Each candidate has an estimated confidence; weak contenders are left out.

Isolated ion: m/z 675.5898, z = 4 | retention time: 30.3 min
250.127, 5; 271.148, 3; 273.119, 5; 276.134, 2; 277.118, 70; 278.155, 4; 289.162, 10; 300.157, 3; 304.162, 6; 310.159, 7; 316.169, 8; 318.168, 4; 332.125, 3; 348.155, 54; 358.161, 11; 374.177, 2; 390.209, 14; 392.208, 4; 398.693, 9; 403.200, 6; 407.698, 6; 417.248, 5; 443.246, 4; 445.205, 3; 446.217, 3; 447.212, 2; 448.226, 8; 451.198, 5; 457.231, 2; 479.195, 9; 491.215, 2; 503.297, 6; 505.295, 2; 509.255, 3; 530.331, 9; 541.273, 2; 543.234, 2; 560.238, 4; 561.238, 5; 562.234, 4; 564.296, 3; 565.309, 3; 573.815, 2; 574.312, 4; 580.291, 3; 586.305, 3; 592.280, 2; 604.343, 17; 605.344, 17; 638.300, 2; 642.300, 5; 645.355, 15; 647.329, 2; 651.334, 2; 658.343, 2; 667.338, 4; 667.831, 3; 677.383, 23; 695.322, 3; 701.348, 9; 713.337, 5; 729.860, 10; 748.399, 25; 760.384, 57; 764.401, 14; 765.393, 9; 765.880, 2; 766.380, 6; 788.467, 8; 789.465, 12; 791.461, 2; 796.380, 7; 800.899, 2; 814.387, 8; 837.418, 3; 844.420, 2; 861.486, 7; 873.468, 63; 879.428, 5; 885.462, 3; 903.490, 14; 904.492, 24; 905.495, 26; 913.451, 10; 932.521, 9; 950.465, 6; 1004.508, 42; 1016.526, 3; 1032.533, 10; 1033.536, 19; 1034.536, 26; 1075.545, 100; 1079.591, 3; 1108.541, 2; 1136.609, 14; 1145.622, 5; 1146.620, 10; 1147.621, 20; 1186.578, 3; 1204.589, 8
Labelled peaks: 278.155 y2+; 667.338 y5+; 764.401 y6+; 879.428 y7+; 950.465 y8+; 701.348 y10++; 729.860 y11++; 800.899 y13++; 844.420 y14++; 564.296 y20++++; 543.234 b4+; 642.300 b5+; 713.337 b6+; 814.387 b7+; 407.698 b7++; 913.451 b8+; 457.231 b8++; 695.322 b6-H2O+; 796.380 b7-H2O+; 398.693 b7-H2O++; 448.226 b8-H2O++; 541.273 b10-H2O++; 885.462 a8+
What it could be:
1. C[Carbamidomethyl]REPVATVVSAAGPK[Biotin]ADPEFLMK [40%]
2. something unlisted [60%]

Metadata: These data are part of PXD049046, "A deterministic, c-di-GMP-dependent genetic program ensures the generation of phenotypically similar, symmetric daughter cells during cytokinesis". Organism of origin: Myxococcus xanthus. Conditions of this sample: material: cells; treatment: biotin 100 µM and cephalexin 35 µg/ml; time: 4 h; medium: 1% CTT liquid medium; extract: streptavidin enrichment of biotinylated proteins, on-bead tryptic digest. Enzyme: trypsin. Fragmentation: HCD; instrument: Orbitrap Exploris 480.